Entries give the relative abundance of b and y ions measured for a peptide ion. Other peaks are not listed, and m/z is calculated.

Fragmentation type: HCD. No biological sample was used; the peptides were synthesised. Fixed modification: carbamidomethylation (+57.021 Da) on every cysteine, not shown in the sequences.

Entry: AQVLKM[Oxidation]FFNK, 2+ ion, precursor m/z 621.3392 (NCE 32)
200.103;100 = b2
147.113;89 = y1
299.171;58 = b3
943.507;35 = y7
830.423;34 = y6
261.156;30 = y2
1042.575;22 = y8
981.523;18 = b8
521.791;17 = y8^2+
555.293;13 = y4
408.224;12 = y3

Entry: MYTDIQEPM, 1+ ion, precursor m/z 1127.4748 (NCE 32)
247.111;100 = y2
511.186;77 = b4
295.111;53 = b2
396.159;19 = b3
624.270;19 = b5
752.328;18 = b6
150.058;15 = y1

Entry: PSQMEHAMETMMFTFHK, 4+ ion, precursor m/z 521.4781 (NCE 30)
571.734;100 = b10^2+
679.356;79 = y5
521.210;55 = b9^2+
810.397;38 = y6
532.288;37 = y4
147.113;36 = y1
284.172;29 = y2
340.182;26 = y5^2+
355.650;18 = b6^2+
431.240;17 = y3
391.169;15 = b7^2+
185.092;13 = b2
456.689;12 = b8^2+
637.254;6 = b11^2+
1041.413;6 = b9
405.702;5 = y6^2+
1142.460;5 = b10
573.234;5 = b5
781.330;4 = b7